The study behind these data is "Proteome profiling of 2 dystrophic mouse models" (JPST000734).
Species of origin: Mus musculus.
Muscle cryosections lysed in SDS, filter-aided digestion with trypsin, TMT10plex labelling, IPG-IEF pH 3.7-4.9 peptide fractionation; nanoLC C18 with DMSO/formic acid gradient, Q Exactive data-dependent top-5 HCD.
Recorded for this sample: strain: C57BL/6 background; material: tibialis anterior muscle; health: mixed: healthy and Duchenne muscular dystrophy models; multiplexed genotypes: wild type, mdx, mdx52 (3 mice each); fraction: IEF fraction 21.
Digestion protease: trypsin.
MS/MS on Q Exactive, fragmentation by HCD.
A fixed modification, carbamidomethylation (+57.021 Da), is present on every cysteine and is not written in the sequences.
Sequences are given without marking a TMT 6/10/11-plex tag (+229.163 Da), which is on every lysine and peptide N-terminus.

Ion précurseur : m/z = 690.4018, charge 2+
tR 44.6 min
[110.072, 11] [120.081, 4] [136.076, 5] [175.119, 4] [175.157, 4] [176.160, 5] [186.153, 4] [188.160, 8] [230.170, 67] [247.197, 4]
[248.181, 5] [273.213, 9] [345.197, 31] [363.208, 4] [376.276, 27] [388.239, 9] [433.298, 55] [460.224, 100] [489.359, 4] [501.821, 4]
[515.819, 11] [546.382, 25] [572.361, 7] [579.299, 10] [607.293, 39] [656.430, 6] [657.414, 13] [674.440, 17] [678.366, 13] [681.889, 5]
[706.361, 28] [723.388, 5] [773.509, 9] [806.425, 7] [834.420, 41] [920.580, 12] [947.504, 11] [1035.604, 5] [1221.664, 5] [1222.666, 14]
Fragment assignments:
* 376.28 = y1+
* 433.30 = y2+
* 546.38 = y3+
* 674.44 = y4+
* 773.51 = y5+
* 920.58 = y6+
* 1035.60 = y7+
* 345.20 = b1+
* 460.22 = b2+
* 607.29 = b3+
* 706.36 = b4+
* 834.42 = b5+
* 947.50 = b6+
* 656.43 = y4-H2O+
* 657.41 = y4-NH3+
* 579.30 = a3+
* 678.37 = a4+
* 806.43 = a5+
* 681.89 = precursor-NH3++
* 120.08 = imm F
* 230.17 = tag ion
Candidate peptides:
1. DDFVQIGK, 99%
PTMs: only the fixed ones | Chemical formula: C57[13C]8H104N12[15N]2O18 | Calculated monoisotopic mass: 1378.7862 Da | Share of listed intensity explained: 81% | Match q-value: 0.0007 | Protein match: Nuclear pore membrane glycoprotein 210 (Nup210, Q9QY81) | Position in protein: 1430-1437 | Taxon: Mus musculus | Observed mass: 1378.789 Da